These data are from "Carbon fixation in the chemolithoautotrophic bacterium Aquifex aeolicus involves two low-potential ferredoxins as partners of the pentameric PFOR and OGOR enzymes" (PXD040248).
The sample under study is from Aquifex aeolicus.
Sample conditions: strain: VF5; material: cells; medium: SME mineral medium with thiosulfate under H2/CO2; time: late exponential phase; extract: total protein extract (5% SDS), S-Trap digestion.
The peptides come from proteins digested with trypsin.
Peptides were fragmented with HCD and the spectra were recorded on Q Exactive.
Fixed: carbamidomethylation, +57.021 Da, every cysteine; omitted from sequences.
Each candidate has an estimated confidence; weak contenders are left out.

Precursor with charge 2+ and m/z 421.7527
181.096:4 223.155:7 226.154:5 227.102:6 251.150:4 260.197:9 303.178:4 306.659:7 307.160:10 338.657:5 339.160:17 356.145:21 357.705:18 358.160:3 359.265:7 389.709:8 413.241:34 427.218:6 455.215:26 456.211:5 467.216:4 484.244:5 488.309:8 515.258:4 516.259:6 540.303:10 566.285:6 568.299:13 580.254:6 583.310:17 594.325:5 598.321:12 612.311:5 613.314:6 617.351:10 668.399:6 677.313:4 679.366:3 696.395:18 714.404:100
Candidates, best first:
1) KPEEVLK (99%)
Molecular formula: C38H67N9O12 | Monoisotopic mass: 841.4909 Da | Matched intensity: 71% | Observed mass: 841.491 Da
Assigned peaks: b2 = 226.154; internal PE = 227.102; y2 = 260.197; internal PEE = 356.145; y6 2+ = 357.705; internal EEV = 358.160; y3 = 359.265; parent-NH3 2+ = 413.241; internal PEEV = 455.215; b4-NH3 = 467.216; b4 = 484.244; y4 = 488.309; b5-NH3 = 566.285; internal PEEVL = 568.299; b5 = 583.310; y5 = 617.351; a6 = 668.399; b6-NH3 = 679.366; b6 = 696.395; y6 = 714.404